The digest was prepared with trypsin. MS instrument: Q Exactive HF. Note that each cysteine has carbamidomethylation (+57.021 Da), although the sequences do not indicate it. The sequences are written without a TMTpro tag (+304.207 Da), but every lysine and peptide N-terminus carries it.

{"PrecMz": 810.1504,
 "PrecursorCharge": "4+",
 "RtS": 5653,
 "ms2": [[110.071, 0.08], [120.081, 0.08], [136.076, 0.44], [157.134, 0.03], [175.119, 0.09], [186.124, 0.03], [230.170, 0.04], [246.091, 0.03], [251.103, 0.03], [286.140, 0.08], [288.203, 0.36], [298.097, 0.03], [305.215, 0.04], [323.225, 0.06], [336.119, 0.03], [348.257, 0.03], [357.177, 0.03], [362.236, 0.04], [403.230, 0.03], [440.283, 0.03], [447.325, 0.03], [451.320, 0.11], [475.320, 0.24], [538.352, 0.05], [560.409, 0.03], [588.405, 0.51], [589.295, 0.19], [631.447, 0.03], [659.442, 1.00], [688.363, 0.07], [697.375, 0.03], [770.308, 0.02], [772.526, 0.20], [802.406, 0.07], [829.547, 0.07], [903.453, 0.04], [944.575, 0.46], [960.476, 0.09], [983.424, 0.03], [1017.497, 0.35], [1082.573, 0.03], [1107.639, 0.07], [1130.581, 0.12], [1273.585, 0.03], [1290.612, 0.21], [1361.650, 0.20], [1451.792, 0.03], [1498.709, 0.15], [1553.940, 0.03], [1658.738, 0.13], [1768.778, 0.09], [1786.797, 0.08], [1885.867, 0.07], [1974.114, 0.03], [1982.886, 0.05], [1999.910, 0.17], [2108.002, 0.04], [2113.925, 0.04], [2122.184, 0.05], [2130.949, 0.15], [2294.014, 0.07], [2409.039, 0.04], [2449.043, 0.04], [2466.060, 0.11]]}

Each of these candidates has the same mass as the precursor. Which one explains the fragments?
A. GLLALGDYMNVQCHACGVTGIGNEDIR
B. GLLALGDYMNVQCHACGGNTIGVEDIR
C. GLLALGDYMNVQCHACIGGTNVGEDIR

It's C: GLLALGDYMNVQCHACIGGTNVGEDIR.

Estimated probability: 0.99
Peak labels: 659.442 = b4, 588.405 = b3, 944.575 = b7, 136.076 = Imm-Y, 288.203 = y2, 1017.497 = y10, 475.320 = b2, 1290.612 = y12, 1361.650 = y13, 772.526 = b5, 589.295 = y5, 1999.910 = y18, 2130.949 = y19, 1498.709 = y14, 1658.738 = y15, 1130.581 = y11, 2466.060 = y22, 1768.778 = y16-18, 175.119 = y1, 960.476 = y9, 110.071 = Imm-H, 1786.797 = y16, 286.140 = LGD internal, 802.406 = y7, 1107.639 = b8, 1885.867 = y17, 2294.014 = y20, 829.547 = b6, 688.363 = y6, 1982.886 = y18-17, 2449.043 = y22-17, 2108.002 = b16, 2113.925 = y19-17, 305.215 = whole tag, 362.236 = b1, 903.453 = y8, 2409.039 = y21, 1273.585 = y12-17, 560.409 = a3, 447.325 = a2, 403.230 = y3, 1451.792 = b11, 336.119 = GDY internal, 631.447 = a4, 246.091 = MN internal, 298.097 = CH internal, 357.177 = ALGD internal